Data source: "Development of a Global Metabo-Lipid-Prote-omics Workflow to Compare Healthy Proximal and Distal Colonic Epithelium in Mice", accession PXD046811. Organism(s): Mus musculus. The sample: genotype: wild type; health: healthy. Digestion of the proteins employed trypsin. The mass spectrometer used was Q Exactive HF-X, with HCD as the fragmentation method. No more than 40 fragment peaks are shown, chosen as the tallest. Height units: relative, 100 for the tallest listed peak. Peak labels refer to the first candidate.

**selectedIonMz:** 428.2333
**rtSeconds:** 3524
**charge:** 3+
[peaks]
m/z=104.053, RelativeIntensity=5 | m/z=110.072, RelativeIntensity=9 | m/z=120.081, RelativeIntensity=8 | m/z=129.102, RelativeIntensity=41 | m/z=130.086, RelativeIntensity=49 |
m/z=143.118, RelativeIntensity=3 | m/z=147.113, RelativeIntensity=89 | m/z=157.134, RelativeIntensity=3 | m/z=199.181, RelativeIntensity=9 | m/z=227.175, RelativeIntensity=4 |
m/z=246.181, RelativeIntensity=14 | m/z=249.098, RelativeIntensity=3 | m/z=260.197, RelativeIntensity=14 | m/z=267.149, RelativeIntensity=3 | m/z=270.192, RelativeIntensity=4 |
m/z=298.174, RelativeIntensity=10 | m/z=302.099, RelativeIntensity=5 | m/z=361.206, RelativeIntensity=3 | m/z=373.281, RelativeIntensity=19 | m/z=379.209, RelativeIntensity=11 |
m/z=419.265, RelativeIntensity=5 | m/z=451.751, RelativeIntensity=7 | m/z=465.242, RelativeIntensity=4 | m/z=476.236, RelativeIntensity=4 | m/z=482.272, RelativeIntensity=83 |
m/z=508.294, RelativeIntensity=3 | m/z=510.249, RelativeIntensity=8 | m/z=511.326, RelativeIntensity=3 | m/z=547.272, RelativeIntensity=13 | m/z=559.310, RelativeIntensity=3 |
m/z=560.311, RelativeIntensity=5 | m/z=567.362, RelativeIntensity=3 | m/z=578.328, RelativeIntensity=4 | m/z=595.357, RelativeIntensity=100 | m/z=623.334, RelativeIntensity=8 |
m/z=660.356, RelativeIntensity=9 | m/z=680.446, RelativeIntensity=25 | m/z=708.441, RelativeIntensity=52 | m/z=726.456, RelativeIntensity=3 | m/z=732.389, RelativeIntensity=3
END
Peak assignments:
147.113  y1
246.181  y2
361.206  y3
476.236  y4
547.272  y5
660.356  y6
379.209  b3
510.249  b4
623.334  b5
129.102  y1-18
130.086  y1-17
302.099  int. ADD
104.053  immonium M
110.072  immonium H
Top candidate: LQHMILADDVK [99%]
PTMs: none; Formula: C56H95N15O17S; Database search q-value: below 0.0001; Neutral mass: 1281.678 Da; Order not fixed by the main ion series: L1-H3
Likely also present: RLPDLIK, 2+, precursor 427.78. Ions: y2 260.197, b2 270.192, y3 373.281, b4 482.272, b5 595.357, b6 708.441